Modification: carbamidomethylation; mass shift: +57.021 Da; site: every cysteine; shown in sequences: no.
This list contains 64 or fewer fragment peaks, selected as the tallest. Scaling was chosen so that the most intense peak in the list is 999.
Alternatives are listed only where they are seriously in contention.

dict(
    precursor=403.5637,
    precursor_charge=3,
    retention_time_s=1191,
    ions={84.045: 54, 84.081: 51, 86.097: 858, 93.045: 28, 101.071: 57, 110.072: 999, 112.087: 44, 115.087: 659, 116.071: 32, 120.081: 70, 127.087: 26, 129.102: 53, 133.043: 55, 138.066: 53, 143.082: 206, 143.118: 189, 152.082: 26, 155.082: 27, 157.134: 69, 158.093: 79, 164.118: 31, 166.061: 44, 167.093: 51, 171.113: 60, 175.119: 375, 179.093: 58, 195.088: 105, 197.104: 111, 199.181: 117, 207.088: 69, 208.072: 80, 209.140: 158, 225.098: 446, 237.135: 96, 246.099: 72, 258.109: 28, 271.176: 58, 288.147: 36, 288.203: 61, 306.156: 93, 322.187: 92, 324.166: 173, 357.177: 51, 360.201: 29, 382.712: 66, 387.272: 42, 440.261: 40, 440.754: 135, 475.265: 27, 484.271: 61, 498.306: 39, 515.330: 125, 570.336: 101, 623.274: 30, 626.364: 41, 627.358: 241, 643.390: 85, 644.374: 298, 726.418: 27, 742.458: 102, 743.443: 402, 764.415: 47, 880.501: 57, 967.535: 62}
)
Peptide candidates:
  AAVSHVQ(deam)QVLR [near certain]
Modifications: deamidation on Q7; Molecular formula: C52H89N17O16; Bonds covered: 9 of 10; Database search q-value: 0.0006; Precursor neutral mass: 1207.669 Da; Stretches of unproven order: none
Ion assignments: {"175.119": "y1", "288.203": "y2", "387.272": "y3", "515.330": "y4", "644.374": "y5", "743.443": "y6", "880.501": "y7", "440.754": "y7++", "967.535": "y8", "484.271": "y8++", "143.082": "b2", "158.093": "y1-NH3", "271.176": "y2-NH3", "498.306": "y4-NH3", "726.418": "y6-NH3", "475.265": "y8-H2O++", "115.087": "a2", "143.118": "int. AV-CO", "171.113": "int. AV", "197.104": "int. SH-CO", "207.088": "int. SH-H2O", "209.140": "int. HV-CO", "225.098": "int. SH", "237.135": "int. HV", "258.109": "int. Q(deam)Q", "306.156": "int. VSH-H2O", "324.166": "int. VSH", "357.177": "int. VQ(deam)Q", "84.045": "imm(Q-NH3)", "86.097": "imm(L/I)", "101.071": "imm(Q)", "110.072": "imm(H)", "112.087": "imm(R-NH3)"}

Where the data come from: The digest was prepared with trypsin. Precursors were fragmented using HCD.